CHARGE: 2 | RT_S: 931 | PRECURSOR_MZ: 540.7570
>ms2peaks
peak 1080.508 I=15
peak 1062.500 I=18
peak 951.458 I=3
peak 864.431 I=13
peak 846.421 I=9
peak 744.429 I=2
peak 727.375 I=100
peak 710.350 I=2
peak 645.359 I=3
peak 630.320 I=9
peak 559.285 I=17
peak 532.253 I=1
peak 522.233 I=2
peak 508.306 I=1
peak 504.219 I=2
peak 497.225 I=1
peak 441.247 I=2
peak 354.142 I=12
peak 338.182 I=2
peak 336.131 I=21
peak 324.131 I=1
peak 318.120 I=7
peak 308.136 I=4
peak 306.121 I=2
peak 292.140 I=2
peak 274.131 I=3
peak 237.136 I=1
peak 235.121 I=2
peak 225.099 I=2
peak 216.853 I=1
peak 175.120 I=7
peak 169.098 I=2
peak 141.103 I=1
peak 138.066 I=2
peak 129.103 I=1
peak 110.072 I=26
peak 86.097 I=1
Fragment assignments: 175.120 -> y1 +R, 559.285 -> y5, 630.320 -> y6 +A, 727.375 -> y7 +P, 864.431 -> y8 +H, 951.458 -> y9 +S, 354.142 -> b3 +ESH, 522.233 -> b5 +PA, 710.350 -> y7-NH3, 846.421 -> y8-H2O, 336.131 -> b3-H2O, 504.219 -> b5-H2O, 532.253 -> parent-NH3^2, 1080.508 -> parent, 141.103 -> internal PA-CO, 169.098 -> internal PA, 225.099 -> internal SH, 235.121 -> internal HP, 110.072 -> immonium H
Best candidate: ESHPAPSAER
Chance of being right: 99%
Other candidates: none in contention
Modified residues: none | Formula: C44H69N15O17 | Precursor mass error: -0.1 ppm | Bonds covered: 6 of 9 | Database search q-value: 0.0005 | Observed mass: 1079.499 Da | Stretches of unproven order: P6-E9

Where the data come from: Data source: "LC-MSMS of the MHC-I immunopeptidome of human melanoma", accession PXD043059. The sample originates from Homo sapiens. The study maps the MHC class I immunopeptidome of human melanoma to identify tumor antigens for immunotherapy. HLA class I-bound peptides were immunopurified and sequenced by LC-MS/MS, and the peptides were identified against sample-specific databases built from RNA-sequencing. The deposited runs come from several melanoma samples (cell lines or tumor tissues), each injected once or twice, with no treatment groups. Sample details: extract: MHC class I immunoprecipitated peptides. No protease was added before measurement. Measured on orbitrap.